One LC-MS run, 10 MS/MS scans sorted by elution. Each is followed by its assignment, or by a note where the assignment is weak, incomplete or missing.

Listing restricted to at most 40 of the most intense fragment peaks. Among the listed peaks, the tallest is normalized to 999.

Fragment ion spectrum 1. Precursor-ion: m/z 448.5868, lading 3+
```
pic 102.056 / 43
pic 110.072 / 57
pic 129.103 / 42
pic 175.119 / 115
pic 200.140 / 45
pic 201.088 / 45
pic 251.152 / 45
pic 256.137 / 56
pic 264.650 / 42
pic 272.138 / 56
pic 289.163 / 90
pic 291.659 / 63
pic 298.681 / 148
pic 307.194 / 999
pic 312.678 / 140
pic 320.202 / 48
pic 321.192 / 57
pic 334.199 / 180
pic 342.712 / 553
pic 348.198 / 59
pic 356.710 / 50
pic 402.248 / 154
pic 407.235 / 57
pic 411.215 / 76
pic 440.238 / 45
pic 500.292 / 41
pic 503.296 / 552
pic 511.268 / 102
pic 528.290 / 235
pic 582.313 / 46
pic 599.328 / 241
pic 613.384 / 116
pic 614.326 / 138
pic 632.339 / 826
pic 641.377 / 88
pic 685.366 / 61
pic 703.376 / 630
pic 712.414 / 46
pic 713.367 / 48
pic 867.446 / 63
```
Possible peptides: {"RKENIAETLNR": 0.99}
Annotation:
y1 175.119
y2 289.163
y3 402.248
y4 503.296
y5 632.339
y6 703.376
b4 528.290
b4++ 264.650
b5 641.377
b5++ 321.192
b6 712.414
b6++ 356.710
y2-NH3 272.138
y5-H2O 614.326
y6-H2O 685.366
b4-NH3 511.268
b4-NH3++ 256.137
b5-NH3++ 312.678
b6-NH3++ 348.198
a5 613.384
int(AE) 201.088
imm(E) 102.056

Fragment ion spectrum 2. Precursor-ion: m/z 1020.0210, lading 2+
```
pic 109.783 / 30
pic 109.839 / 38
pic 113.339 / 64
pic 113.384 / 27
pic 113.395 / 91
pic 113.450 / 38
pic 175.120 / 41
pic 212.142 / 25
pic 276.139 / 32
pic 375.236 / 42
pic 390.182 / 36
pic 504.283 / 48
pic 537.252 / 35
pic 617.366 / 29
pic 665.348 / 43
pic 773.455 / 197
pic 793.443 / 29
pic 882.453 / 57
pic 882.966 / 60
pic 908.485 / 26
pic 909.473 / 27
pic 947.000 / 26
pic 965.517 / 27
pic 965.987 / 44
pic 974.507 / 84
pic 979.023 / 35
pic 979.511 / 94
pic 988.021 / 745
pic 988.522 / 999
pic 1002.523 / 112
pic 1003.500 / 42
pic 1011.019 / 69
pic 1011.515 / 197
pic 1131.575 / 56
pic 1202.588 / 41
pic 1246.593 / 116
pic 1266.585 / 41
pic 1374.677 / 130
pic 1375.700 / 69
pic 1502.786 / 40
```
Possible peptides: {"M(ox)KNFKKDENDGVIEISR": 0.99}
Annotation:
y1 175.120
y3 375.236
y4 504.283
y5 617.366
y7 773.455
y9 1002.523
y10 1131.575
y11 1246.593
y12 1374.677
y13 1502.786
y15++ 882.453
b2 276.139
b3 390.182
b4 537.252
b5 665.348
b6 793.443
b10 1266.585
b2-CH4SO 212.142
b10-CH4SO 1202.588
precursor-CH4SO++ 988.021
precursor-H2O++ 1011.019
precursor-NH3++ 1011.515
precursor-CH4SO++ iso1 988.522

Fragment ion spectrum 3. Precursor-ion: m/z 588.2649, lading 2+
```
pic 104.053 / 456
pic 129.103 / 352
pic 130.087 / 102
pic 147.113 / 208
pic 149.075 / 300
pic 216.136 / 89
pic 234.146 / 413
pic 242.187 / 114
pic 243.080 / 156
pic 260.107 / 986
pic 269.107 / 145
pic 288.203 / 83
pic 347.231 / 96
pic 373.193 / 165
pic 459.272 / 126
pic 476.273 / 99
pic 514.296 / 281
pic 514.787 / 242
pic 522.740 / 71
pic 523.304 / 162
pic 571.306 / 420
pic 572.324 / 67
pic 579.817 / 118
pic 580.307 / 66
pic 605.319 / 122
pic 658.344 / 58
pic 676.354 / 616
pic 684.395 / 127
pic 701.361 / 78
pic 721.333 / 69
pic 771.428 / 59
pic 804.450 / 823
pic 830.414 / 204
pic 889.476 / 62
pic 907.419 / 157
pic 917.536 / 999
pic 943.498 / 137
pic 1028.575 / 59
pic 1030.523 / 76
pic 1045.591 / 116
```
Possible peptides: {"MHWADATSEK": 0.85}
Annotation:
y1 147.113
y7 721.333
y8 907.419
y9++ 522.740
b2 269.107
y1-H2O 129.103
y1-NH3 130.087
imm(M) 104.053
Probably co-isolated: MQIKAEEISK, charge 2, m/z 588.82; its peaks: y2 234.146, b2 260.107, y3 347.231, b3 373.193, y4 476.273, b5 572.324, y5 605.319, y6 676.354, y7 804.450, b7 830.414, y8 917.536, b8 943.498, b9 1030.523, y9 1045.591

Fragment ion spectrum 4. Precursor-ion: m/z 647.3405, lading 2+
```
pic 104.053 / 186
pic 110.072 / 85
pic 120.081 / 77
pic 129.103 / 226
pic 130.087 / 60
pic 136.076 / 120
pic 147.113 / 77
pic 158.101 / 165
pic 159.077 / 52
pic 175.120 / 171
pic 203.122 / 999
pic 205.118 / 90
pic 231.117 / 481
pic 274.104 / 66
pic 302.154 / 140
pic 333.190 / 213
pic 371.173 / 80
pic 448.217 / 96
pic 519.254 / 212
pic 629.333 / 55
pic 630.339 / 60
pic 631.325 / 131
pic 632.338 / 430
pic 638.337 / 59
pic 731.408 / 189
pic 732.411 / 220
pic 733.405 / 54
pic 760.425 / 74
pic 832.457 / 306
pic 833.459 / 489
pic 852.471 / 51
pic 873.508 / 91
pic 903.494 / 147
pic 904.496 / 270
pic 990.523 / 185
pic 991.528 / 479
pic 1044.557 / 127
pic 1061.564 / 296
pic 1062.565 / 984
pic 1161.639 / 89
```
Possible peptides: {"SGEFLKDELGAK": 0.90}
Annotation:
y1 147.113
y7 760.425
y8 873.508
b3 274.104
y1-H2O 129.103
y1-NH3 130.087
precursor-H2O++ 638.337
imm(F) 120.081
Probably co-isolated: MVASATVLADSAR, charge 2, m/z 646.34; its peaks: y1 175.120, b2 231.117, b3 302.154, y3 333.190, y4 448.217, y5 519.254, y6 632.338, y7 731.408, y8 832.457, y9 903.494, y10 990.523, y11 1061.564

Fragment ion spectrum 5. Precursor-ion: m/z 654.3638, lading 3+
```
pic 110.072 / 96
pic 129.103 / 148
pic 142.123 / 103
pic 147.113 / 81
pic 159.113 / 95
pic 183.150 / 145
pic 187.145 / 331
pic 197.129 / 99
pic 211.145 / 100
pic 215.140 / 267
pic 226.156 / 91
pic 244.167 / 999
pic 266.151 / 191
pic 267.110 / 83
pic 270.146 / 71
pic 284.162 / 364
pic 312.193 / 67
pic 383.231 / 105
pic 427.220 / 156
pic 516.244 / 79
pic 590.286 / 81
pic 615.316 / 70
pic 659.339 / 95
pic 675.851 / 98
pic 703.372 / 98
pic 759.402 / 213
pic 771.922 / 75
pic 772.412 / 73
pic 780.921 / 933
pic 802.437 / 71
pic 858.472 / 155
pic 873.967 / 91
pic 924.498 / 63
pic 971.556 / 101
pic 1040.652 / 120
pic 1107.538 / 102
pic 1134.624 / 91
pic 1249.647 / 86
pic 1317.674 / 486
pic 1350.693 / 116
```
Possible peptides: {"ITSVPLTDYLVSQGKDPK": 0.99}
Annotation:
y1 147.113
y2 244.167
y7 759.402
y8 858.472
y9 971.556
y10 1134.624
y11 1249.647
y12 1350.693
y12++ 675.851
y14++ 780.921
y16++ 873.967
y17++ 924.498
b2 215.140
y1-H2O 129.103
y2-H2O 226.156
y14-H2O++ 771.922
y14-NH3++ 772.412
b2-H2O 197.129
b3-H2O 284.162
b4-H2O 383.231
a2 187.145
int(PL-CO) 183.150
int(PL) 211.145
int(PLT) 312.193
int(PLTD) 427.220
int(PLTDY) 590.286
int(PLTDYL) 703.372

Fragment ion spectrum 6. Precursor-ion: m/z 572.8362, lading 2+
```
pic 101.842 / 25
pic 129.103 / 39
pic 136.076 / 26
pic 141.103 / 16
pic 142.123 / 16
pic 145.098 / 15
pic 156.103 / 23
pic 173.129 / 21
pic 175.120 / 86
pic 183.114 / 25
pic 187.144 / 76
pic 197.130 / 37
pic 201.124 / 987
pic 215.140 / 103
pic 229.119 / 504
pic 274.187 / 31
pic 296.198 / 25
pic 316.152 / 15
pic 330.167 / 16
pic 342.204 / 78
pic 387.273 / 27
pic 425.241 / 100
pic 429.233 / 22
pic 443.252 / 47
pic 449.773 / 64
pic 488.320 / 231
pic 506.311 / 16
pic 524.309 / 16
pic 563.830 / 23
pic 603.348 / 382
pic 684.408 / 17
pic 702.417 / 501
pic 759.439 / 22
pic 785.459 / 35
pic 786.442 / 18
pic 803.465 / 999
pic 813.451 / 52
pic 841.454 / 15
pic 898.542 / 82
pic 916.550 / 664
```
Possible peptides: {"DILTVDTLVR": 0.99}
Annotation:
y1 175.120
y2 274.187
y3 387.273
y4 488.320
y5 603.348
y6 702.417
y7 803.465
y8 916.550
b2 229.119
b3 342.204
b4 443.252
y6-H2O 684.408
y7-H2O 785.459
y7-NH3 786.442
y8-H2O 898.542
y8-H2O++ 449.773
y9-H2O++ 506.311
b4-H2O 425.241
b5-H2O 524.309
a2 201.124
precursor-H2O++ 563.830
int(LT-CO) 187.144
int(LT-H2O) 197.130
int(LT) 215.140
int(TVD) 316.152
int(DTL) 330.167
int(LTVD) 429.233

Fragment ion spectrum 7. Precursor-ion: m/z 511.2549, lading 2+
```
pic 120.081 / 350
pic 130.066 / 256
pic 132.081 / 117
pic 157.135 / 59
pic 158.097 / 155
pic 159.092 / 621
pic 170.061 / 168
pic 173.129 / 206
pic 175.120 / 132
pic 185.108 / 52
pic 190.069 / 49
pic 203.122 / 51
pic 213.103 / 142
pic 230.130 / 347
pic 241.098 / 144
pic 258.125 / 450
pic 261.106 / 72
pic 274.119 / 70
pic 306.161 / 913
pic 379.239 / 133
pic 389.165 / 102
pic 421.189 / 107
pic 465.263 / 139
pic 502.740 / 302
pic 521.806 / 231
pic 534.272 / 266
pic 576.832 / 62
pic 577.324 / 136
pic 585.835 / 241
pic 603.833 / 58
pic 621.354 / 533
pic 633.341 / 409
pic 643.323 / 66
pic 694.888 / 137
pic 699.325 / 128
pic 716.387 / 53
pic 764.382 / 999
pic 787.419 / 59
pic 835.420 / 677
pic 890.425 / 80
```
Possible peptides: {"WAMVIDMR": 0.99}
Annotation:
y1 175.120
y2 306.161
y3 421.189
y4 534.272
y5 633.341
y6 764.382
y7 835.420
b2 258.125
b3 389.165
a2 230.130
precursor-NH3++ 502.740
imm(W) 159.092

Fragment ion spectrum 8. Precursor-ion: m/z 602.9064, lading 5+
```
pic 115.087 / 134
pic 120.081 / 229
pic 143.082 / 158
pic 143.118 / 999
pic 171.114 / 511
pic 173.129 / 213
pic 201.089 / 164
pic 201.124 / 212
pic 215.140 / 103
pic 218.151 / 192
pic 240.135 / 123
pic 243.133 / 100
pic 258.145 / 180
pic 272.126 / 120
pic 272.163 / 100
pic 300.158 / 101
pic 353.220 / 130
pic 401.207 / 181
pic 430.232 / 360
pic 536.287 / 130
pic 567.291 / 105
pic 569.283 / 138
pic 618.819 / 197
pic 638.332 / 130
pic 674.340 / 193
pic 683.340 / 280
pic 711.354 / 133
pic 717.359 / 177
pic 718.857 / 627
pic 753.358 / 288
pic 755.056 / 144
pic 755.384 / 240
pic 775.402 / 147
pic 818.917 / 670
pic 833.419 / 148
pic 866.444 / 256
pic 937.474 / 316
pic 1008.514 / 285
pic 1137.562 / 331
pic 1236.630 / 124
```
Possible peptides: {"AAEIESFLEAEGHDVLLDDRDERPGVK": 0.60}
Annotation:
y9++ 536.287
y18+++ 674.340
y19+++ 717.359
y20+++ 755.056
b2 143.082
b3 272.126
a2 115.087
imm(F) 120.081
y20+++ iso1 755.384
Probably co-isolated: AVSLAEVEAALDAHPDAK, charge 3, m/z 602.99; its peaks: b2 171.114, y2 218.151, b3 258.145, y4 430.232, y5 567.291, y6 638.332, y7 753.358, y8 866.444, y9 937.474, y10 1008.514, y11 1137.562, y12 1236.630

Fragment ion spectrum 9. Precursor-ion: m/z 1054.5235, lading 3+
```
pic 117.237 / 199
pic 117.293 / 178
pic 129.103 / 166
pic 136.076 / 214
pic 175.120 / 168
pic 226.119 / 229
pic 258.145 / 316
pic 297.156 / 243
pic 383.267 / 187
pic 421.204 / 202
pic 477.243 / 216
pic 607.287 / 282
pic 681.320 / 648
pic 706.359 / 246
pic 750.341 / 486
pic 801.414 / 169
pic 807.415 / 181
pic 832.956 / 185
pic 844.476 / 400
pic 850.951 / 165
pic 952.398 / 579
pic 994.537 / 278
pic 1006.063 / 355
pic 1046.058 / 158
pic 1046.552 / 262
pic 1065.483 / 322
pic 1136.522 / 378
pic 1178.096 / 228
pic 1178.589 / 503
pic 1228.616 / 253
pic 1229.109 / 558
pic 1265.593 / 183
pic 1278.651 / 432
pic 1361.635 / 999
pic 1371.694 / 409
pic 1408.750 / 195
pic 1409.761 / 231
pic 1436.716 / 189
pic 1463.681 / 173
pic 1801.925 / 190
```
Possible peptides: {"SGLYWVTPTRDPLNVTPQALSDGTDNTSR": 0.90}
Annotation:
y1 175.120
y4 477.243
y7 750.341
y9 952.398
y10 1065.483
y11 1136.522
y13 1361.635
y13++ 681.320
y23++ 1228.616
b3 258.145
b5 607.287
b6 706.359
int(PQ) 226.119
int(PQA) 297.156
imm(Y) 136.076
y23++ iso1 1229.109

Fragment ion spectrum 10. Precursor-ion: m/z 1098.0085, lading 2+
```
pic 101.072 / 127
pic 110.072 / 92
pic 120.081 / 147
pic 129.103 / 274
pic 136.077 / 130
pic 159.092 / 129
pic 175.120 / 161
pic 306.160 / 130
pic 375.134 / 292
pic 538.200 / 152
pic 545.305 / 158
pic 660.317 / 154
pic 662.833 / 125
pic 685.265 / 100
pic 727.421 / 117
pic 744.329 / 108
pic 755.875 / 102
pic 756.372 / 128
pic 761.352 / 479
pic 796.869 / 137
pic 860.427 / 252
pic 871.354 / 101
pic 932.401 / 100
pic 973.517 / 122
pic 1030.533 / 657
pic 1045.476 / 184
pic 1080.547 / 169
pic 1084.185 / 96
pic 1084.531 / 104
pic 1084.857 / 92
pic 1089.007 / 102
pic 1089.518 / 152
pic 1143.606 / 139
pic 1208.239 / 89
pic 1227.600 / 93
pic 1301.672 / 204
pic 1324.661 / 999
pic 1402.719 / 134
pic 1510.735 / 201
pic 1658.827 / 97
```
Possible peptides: {"MDQYFWPFYEKDLAEGR": 0.99}
Annotation:
y1 175.120
y5 545.305
y9 1080.547
y10 1227.600
y11 1324.661
y11++ 662.833
y12 1510.735
y12++ 755.875
b3 375.134
b4 538.200
b5 685.265
b6 871.354
precursor-H2O++ 1089.007
imm(Q) 101.072
imm(F) 120.081
imm(Y) 136.077
imm(W) 159.092
y12++ iso1 756.372

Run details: The study covers Nitratidesulfovibrio vulgaris str. Hildenborough and Methanococcus maripaludis S2. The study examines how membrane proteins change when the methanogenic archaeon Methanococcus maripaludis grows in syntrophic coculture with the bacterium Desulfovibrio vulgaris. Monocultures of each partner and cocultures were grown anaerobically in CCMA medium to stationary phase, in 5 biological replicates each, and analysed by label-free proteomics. Conditions of this sample: material: whole cells; medium: CCMA medium, anaerobic, 37 °C; time: stationary phase. Cleaved with trypsin. The fragmentation method was HCD, and the measurements were made on Orbitrap Exploris 480.